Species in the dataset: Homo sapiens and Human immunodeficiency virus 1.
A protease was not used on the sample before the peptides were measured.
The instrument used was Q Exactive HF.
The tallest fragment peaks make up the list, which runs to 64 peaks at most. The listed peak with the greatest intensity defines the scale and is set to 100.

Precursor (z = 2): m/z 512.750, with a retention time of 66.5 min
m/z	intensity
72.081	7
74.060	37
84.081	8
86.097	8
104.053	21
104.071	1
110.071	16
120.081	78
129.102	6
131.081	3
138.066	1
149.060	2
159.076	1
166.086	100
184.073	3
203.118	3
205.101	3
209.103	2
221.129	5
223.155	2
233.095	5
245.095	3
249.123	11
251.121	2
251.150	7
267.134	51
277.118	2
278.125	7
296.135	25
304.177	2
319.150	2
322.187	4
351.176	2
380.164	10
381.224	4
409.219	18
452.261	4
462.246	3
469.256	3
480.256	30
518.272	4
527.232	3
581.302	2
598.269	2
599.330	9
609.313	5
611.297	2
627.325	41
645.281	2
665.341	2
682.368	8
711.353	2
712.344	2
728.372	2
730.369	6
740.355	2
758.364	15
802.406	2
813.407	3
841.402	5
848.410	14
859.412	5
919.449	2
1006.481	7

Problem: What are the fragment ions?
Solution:
ion	m/z
y1+ +F	166.086
y2+ +T	267.134
b2+ +SA	159.076
b3+ +H	296.135
b4+ +L	409.219
b5+ +A	480.256
b6+ +F	627.325
b7+ +M	758.364
b8+ +T	859.412
y2-H2O+	249.123
y3-H2O+	380.164
y4-H2O+	527.232
y5-H2O+	598.269
y6-H2O+	711.353
y7-H2O+	848.410
y8-H2O+	919.449
b3-H2O+	278.125
b5-H2O+	462.246
b6-H2O+	609.313
b7-H2O+	740.355
b8-H2O+	841.402
a2+	131.081
a4+	381.224
a5+	452.261
a6+	599.330
a7+	730.369
int MT-CO	205.101
int AH	209.103
int HL-CO	223.155
int MT	233.095
int HL	251.150
int AHL	322.187
int HLAF	469.256
imm. T	74.060
imm. L/I	86.097
imm. M	104.053
imm. H	110.071
imm. F	120.081

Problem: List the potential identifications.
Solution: SAHLAFMTF
Certainty: very strong
Other candidates: none close

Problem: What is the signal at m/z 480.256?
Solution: At m/z 480.256: b5+, corresponding to the first 5 residues (SAHLA), charge 1+.